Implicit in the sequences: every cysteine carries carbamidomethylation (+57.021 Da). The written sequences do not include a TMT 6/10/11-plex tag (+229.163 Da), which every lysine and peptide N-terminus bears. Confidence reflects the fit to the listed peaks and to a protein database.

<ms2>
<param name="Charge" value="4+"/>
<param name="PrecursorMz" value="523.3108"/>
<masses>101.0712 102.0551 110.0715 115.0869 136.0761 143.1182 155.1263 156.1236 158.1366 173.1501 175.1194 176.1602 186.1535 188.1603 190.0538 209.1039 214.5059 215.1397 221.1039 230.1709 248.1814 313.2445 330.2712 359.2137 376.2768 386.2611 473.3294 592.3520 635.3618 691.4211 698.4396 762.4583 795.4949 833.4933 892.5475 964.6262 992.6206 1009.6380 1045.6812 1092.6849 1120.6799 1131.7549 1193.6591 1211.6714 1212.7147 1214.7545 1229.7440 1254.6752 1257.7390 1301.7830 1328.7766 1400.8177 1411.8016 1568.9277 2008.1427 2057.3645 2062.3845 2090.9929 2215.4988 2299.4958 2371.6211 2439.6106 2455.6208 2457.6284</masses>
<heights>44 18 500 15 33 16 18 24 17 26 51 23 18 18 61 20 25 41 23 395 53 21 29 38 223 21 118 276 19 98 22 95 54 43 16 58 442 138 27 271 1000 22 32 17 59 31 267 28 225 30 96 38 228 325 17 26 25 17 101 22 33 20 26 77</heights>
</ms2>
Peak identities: Q immonium at 101.0712; E immonium at 102.0551; H immonium at 110.0715; Y immonium at 136.0761; int HA at 209.1039; whole tag at 230.1709; b1 at 359.2137; y1 at 376.2768; y3 at 592.3520; b3 at 635.3618; y4 at 691.4211; y5 at 762.4583; y6 at 833.4933; a4 at 964.6262; b4 at 992.6206; a5 at 1092.6849; b5 at 1120.6799; a6 at 1229.7440; b6 at 1257.7390; b7 at 1328.7766
Candidate: EYLKQHAAVSEK (near certain)
Modified residues: only the fixed ones
Molecular formula: C86[13C]12H159N20[15N]3O26
Calculated mass: 2089.2140 Da
Matched intensity: 67%
Taxon: Homo sapiens
Precursor neutral mass: 2089.214 Da
Stretches of unproven order: Y2-L3, S10-E11

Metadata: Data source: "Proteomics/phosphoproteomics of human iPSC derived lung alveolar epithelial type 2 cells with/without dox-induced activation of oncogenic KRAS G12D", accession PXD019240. In terms of species, the sample is from Homo sapiens. Recorded for this sample: strain: iPSC line with NKX2-1 GFP and SFTPC tdTomato reporters; material: iPSC-derived alveolar epithelial type 2 cells; genotype: doxycycline-inducible KRAS G12D in AAVS1; extract: whole proteome; tmt mix: doxycycline vs vehicle. Enzyme: trypsin. MS/MS acquired on Q Exactive HF-X. These are deconvoluted peaks, so an ion of higher charge, the precursor included, can appear at its 1+ m/z.